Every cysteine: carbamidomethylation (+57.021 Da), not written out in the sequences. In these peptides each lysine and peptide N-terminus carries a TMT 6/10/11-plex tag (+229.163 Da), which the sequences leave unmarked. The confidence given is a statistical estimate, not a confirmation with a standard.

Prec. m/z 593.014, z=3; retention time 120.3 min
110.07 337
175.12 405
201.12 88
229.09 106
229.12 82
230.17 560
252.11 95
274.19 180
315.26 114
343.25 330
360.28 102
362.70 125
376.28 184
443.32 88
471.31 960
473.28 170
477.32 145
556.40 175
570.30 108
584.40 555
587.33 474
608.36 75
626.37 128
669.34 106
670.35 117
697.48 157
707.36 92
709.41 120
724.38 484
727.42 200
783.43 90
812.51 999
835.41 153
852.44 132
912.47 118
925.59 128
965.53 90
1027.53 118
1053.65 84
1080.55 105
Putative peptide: LQILDLQHNNLAR (confident, 99%)
Mods: only the fixed ones
Elemental formula: C75[13C]4H134N23[15N]O22
Cleavages seen: 10 of 12
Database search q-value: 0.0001
Protein match: Toll-like receptor 3 (TLR3, A0A0B8RT27)
Stretches of unproven order: N10-A12
What each peak is: 110.07: immonium H, 175.12: y1, 201.12: int LD-CO, 229.09: int NN, 229.12: int LD, 230.17: whole tag, 252.11: int HN, 315.26: a1, 343.25: b1, 362.70: y6^2, 443.32: a2, 471.31: b2, 473.28: y4, 556.40: a3, 570.30: y5-NH3, 584.40: b3, 587.33: y5, 697.48: b4, 707.36: y6-NH3, 724.38: y6, 812.51: b5, 835.41: y7-NH3, 852.44: y7, 925.59: b6, 965.53: y8, 1053.65: b7, 1080.55: y9

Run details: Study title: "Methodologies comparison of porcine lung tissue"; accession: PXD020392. The biological material was derived from Sus scrofa domesticus. Conditions of this sample: material: lung tissue; tmt mix: control and hydrogen sulfide inhalation lung samples; fraction: fraction 4. Enzymatic digestion was performed using trypsin. These are HCD spectra acquired on Orbitrap Fusion Lumos.